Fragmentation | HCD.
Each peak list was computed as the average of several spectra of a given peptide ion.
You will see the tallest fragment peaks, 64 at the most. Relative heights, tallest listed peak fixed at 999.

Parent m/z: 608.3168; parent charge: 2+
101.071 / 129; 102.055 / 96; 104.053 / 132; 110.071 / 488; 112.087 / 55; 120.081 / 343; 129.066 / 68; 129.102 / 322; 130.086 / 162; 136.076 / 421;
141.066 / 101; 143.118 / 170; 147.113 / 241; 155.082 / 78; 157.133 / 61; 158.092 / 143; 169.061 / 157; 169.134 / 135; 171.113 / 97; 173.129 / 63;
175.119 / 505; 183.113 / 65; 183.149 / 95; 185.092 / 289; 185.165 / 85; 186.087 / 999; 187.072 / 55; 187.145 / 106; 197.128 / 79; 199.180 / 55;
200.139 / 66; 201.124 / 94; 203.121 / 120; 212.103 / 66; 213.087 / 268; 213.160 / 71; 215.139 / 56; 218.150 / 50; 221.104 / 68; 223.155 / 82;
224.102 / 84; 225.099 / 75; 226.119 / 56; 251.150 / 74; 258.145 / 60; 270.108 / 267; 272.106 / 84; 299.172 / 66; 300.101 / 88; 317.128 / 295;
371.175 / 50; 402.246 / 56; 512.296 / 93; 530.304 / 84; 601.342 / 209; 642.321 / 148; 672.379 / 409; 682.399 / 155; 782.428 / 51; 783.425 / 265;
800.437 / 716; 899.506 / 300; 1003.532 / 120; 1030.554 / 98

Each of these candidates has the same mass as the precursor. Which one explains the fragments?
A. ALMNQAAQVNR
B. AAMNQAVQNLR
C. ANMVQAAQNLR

Choice C, ANMVQAAQNLR.

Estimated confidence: 0.99
Peak annotations: immonium Q 101.07, immonium M 104.05, immonium R-NH3 112.09, a2 158.09, b2-NH3 169.06, y1 175.12, b2 186.09, internal VQA 299.17, b3-NH3 300.10, b3 317.13, y3 402.25, y4-H2O 512.30, y4 530.30, y5 601.34, y6 672.38, y7 800.44, y8 899.51, y9 1030.55